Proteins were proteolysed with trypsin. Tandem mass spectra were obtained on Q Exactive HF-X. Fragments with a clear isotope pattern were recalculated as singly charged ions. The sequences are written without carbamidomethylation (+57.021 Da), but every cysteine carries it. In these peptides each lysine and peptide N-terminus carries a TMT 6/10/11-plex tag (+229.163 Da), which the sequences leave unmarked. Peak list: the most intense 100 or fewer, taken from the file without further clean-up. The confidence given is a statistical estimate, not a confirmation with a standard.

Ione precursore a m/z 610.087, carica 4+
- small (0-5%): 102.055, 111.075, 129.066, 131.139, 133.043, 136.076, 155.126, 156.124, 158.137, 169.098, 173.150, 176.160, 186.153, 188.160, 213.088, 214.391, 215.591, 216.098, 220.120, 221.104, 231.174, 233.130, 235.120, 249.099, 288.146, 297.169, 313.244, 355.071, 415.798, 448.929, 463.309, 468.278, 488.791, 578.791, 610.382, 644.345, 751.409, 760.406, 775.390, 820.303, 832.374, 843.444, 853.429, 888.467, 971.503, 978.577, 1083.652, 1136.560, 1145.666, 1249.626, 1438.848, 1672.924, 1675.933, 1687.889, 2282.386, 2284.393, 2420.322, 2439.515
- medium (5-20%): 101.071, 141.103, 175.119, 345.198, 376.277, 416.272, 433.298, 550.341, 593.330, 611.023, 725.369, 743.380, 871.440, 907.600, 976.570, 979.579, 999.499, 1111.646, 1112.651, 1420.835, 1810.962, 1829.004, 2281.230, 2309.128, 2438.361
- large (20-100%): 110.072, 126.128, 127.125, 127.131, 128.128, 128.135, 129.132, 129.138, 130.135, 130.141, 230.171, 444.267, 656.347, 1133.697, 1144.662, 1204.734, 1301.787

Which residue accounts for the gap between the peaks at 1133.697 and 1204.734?
For a gap of 71.037, the match is alanine (A), with residue mass 71.037.

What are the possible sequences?
DVPDSQQHPAPEKSSK
Chance of being right: 99%
Not ruled out: n/a

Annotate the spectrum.
101.071: imm Q
102.055: imm E
110.072: imm H
111.075: imm H M+1
126.128: reporter ion
127.125: reporter ion
127.131: reporter ion
128.128: reporter ion
128.135: reporter ion
129.132: reporter ion
129.138: reporter ion
130.135: reporter ion
130.141: reporter ion
131.139: reporter ion
141.103: int PA-CO
169.098: int PA
213.088: int PD
216.098: int SQ
230.171: cleaved tag
231.174: cleaved tag M+1
235.120: int HP
345.198: b1
376.277: y1
416.272: a2
444.267: b2
463.309: y2
550.341: y3
656.347: b4
725.369: b5-H2O
743.380: b5
843.444: a6
853.429: b6-H2O
871.440: b6
907.600: y4
971.503: a7
999.499: b7
1133.697: y6
1136.560: b8
1204.734: y7
1301.787: y8
1420.835: y9-H2O
1438.848: y9